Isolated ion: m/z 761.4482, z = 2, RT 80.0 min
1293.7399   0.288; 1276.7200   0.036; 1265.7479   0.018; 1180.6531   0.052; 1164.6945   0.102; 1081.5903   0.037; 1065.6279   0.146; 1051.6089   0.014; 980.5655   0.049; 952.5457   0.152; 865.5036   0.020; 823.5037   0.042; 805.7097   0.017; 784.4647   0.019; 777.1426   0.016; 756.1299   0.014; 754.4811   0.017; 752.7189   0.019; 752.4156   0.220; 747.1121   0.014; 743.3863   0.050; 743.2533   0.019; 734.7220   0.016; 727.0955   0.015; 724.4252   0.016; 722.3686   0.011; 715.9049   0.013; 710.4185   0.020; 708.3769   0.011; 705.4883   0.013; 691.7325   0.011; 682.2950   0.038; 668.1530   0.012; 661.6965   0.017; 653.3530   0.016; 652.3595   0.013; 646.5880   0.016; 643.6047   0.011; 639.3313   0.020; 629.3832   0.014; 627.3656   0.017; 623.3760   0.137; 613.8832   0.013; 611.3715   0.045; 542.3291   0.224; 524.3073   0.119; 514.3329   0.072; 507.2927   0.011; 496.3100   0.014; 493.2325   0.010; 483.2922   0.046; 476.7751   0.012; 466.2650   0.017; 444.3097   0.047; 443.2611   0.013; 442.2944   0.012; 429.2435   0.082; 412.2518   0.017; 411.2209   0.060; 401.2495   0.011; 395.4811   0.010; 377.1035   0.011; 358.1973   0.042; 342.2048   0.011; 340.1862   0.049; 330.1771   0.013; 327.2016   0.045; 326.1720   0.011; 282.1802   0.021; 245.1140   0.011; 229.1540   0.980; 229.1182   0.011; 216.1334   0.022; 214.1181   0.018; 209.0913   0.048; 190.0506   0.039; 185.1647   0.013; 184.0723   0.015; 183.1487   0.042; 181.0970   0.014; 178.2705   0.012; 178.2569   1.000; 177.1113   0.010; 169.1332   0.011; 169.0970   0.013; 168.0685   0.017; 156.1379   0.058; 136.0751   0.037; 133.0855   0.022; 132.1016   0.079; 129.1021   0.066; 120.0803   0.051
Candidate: SKNVIPALELVEPI
Match confidence: near certain, 99%
Modifications: none | Precursor error: +0.3 ppm | Matched intensity: 54% | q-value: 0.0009 | From protein: Prosaposin (PSAP, P07602) | Protein's organism: Homo sapiens | Precursor neutral mass: 1520.882 Da | Residues whose order the peaks leave open: S1-K2, P6-A7
Annotation: y1 at 132.1016; int(PA) at 169.0970; int(NV) at 214.1181; b2 at 216.1334; int(VE) at 229.1182; y2 at 229.1540; int(IPA) at 282.1802; int(VEP) at 326.1720; int(NVI) at 327.2016; b3 at 330.1771; y3-H2O at 340.1862; y3 at 358.1973; a4 at 401.2495; int(PALE) at 411.2209; b8²⁺ at 412.2518; b4 at 429.2435; b9²⁺ at 476.7751; a5 at 514.3329; b10-H2O²⁺ at 524.3073; b5 at 542.3291; int(PALELV) at 623.3760; b7 at 710.4185; b8 at 823.5037; y8-H2O at 865.5036; b9 at 952.5457; y9 at 980.5655; b10 at 1065.6279; b11 at 1164.6945; a12 at 1265.7479; b12-NH3 at 1276.7200; b12 at 1293.7399

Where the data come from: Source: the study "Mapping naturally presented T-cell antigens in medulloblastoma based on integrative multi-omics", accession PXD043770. Sample species: Homo sapiens. Sample details: material: brain tumor tissue; clinical group: medulloblastoma; extract: HLA class II immunoprecipitation (Tü39 and L243). No digest: the peptides were measured without adding a protease. The peptide ions were fragmented by HCD; the mass spectrometer was Orbitrap Fusion Lumos.